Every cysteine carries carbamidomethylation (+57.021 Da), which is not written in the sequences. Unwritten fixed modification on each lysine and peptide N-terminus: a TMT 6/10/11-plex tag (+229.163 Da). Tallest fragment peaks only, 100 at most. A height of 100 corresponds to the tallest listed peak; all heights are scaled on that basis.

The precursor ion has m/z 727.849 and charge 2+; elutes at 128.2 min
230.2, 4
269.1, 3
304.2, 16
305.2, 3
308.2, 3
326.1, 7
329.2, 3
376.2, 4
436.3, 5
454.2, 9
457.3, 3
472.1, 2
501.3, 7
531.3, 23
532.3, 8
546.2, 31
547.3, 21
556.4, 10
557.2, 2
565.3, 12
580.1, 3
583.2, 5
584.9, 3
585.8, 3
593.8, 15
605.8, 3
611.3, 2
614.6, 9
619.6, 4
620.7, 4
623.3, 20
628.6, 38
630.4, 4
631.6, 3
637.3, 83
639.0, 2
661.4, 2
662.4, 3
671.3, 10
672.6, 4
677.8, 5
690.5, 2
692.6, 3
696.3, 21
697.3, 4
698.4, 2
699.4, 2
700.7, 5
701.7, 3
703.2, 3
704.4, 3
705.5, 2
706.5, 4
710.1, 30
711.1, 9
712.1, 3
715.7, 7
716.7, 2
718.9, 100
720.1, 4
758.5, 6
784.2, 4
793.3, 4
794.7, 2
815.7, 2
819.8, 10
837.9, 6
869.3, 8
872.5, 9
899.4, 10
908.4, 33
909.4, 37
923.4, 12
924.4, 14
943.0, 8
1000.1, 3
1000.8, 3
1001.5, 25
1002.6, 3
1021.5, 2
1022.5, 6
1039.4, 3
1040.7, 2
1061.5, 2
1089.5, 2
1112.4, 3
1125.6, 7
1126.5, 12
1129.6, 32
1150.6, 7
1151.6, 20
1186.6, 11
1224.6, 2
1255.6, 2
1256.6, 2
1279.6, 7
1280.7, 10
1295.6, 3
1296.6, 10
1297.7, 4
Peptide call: LNVDSNEQGSY, probability 0.99
Mods: only the fixed ones | Calculated monoisotopic mass: 1453.6888 Da | Intensity explained: 28% | Cleavages seen: 9 of 10 | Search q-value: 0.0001 | Species: Rattus norvegicus | Observed mass: 1453.683 Da | Stretches of unproven order: S10-Y11
Matched peaks: 718.9: precursor-H2O 2+, 1129.6: b8, 1001.5: b7, 565.3: y5-H2O, 1186.6: b9, 899.4: y8, 556.4: b3, 671.3: b4, 872.5: b6, 454.2: y4, 326.1: y3, 758.5: b5, 436.3: y4-H2O, 583.2: y5, 308.2: y3-H2O, 1112.4: y10, 457.3: b2, 269.1: y2, 1002.6: b7 isotope, 1255.6: b10-H2O

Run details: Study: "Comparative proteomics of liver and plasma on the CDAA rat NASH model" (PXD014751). Derived from Rattus norvegicus. Sample details: strain: Han Wistar (RjHan:WI); time: 12 weeks on diet; diet: CDAA and CSAA animals mixed in one TMT plex. Enzyme used for proteolysis: trypsin. Instrument: Orbitrap Fusion Lumos, CID. MS2 resolution: low (0.5 m/z tolerance).